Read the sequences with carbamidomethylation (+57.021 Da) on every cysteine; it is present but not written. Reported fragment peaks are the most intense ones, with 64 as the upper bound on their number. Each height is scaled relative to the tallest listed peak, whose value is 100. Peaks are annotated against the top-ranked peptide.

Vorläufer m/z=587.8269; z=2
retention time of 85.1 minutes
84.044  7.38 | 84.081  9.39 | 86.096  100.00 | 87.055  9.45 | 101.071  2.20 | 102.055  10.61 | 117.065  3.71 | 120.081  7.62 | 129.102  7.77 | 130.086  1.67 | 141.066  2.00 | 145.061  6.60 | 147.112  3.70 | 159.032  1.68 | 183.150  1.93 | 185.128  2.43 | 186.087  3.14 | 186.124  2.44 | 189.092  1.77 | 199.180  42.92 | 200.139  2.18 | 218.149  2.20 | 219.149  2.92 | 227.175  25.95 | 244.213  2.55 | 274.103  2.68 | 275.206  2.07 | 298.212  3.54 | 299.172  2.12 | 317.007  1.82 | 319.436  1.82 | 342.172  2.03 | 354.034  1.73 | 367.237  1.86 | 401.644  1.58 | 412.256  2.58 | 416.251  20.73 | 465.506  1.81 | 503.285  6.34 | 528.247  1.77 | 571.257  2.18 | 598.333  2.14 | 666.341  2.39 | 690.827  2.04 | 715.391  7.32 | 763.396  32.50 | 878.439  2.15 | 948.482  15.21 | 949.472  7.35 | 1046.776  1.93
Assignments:
147.112 → y1 +K
218.149 → y2 +A
416.251 → y4 +PT
503.285 → y5 +S
666.341 → y6 +Y
763.396 → y7 +P
948.482 → y9 +AN
227.175 → b2 +IL
298.212 → b3 +A
412.256 → b4 +N
129.102 → y1-H2O
130.086 → y1-NH3
200.139 → y2-H2O
199.180 → a2
185.128 → int. LA
186.087 → int. AN
299.172 → int. LAN
84.081 → Imm-K-NH3
86.096 → Imm-L/I
87.055 → Imm-N
Proposed sequence: ILANPYSPTAK (confidence 99%)
Mass error: -0.1 ppm
Backbone bonds with an ion: 8 of 10
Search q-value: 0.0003
Order taken from the database: P8-T9

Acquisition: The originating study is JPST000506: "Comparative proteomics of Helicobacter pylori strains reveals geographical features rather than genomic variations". Sample conditions: organism: Helicobacter pylori. Peptides were generated by digestion with trypsin.